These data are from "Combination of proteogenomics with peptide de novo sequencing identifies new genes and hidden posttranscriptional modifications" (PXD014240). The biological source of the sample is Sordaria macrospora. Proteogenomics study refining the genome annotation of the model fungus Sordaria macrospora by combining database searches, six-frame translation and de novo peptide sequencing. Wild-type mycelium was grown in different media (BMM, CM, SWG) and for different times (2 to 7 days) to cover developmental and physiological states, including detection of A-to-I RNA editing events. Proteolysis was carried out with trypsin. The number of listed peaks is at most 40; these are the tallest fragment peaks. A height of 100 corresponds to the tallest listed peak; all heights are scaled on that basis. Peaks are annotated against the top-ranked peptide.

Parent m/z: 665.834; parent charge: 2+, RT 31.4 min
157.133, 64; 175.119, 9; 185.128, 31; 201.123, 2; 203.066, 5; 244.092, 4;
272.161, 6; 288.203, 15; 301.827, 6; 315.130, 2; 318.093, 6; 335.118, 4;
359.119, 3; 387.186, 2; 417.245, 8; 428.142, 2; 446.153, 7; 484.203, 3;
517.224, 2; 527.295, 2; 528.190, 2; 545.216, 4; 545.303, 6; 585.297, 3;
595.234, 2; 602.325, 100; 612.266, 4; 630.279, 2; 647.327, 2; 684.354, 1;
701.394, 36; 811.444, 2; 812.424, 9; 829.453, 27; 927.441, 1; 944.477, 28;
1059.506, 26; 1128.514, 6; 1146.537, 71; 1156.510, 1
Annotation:
175.119  y1 +R
288.203  y2 +L
417.245  y3 +E
545.303  y4 +Q
602.325  y5 +G
701.394  y6 +V
829.453  y7 +Q
944.477  y8 +D
1059.506  y9 +D
1146.537  y10 +S
185.128  b2 +AL
272.161  b3 +S
387.186  b4 +D
527.295  y4-H2O
585.297  y5-NH3
811.444  y7-H2O
812.424  y7-NH3
484.203  b5-H2O
612.266  b6-H2O
157.133  a2
201.123  LS internal
203.066  SD internal
244.092  DQ internal
315.130  GQE internal
318.093  SDD internal
359.119  DDQ internal
446.153  SDDQ internal
Peptide: ALSDDQVGQELR (99%)
PTMs: none; Chemical formula: C54H91N17O22; Bonds covered: 10 of 11; Protein: Vacuolar ATP synthase subunit E (SMACR_05215, A0A8S8ZQT9); Position in protein: 6-17; Species: Sordaria macrospora; Termini: one end was not made by the enzyme; Residues whose order the peaks leave open: A1-L2